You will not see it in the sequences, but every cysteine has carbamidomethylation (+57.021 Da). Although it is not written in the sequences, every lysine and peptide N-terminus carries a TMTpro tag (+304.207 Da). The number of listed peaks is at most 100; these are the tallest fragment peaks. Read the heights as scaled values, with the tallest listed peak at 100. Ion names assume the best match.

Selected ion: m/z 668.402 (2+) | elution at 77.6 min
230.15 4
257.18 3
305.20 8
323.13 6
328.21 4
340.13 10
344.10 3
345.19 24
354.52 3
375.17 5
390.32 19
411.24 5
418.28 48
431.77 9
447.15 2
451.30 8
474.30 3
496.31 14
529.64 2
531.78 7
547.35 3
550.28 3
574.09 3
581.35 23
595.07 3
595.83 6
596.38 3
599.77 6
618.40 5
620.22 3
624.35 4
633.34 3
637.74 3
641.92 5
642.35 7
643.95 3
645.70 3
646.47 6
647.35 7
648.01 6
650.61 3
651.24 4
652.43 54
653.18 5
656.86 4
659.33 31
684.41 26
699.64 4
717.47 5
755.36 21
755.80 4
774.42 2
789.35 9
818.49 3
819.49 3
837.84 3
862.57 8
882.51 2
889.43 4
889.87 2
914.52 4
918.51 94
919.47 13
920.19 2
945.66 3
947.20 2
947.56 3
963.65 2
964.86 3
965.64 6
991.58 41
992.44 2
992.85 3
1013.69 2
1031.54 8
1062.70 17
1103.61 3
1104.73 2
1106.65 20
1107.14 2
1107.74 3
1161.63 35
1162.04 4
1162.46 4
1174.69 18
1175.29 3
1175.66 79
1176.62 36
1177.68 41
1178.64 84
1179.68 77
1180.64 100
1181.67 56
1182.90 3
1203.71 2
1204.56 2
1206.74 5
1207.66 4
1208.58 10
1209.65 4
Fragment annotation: {"345.19": "y3", "474.30": "y4", "684.41": "y6", "755.36": "y7", "918.51": "y8", "418.28": "b1", "581.35": "b2", "652.43": "b3", "862.57": "b5", "991.58": "b6", "1062.70": "b7", "1161.63": "b8", "257.18": "y2-NH3", "328.21": "y3-NH3", "390.32": "a1", "624.35": "a3", "659.33": "precursor-H2O++", "919.47": "y8 M+1", "992.44": "b6 M+1"}
What it could be:
- LYAPLEAVR, almost certain, 99%
PTMs: only the fixed ones
Calculated monoisotopic mass: 1334.7883 Da
Bond coverage: 7 of 8
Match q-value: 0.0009
Protein match: Large ribosomal subunit protein uL1 (rplA, A0A291QDL4)
Neutral mass: 1334.789 Da

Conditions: The origin of the sample is Streptomyces formicae. Sample conditions: material: whole-cell biomass; medium: SFM agar; time: 5 days growth. The digestion used trypsin. The peptide ions were fragmented by CID; the mass spectrometer was Orbitrap Eclipse. Expect fragment mass errors of up to 0.5 m/z.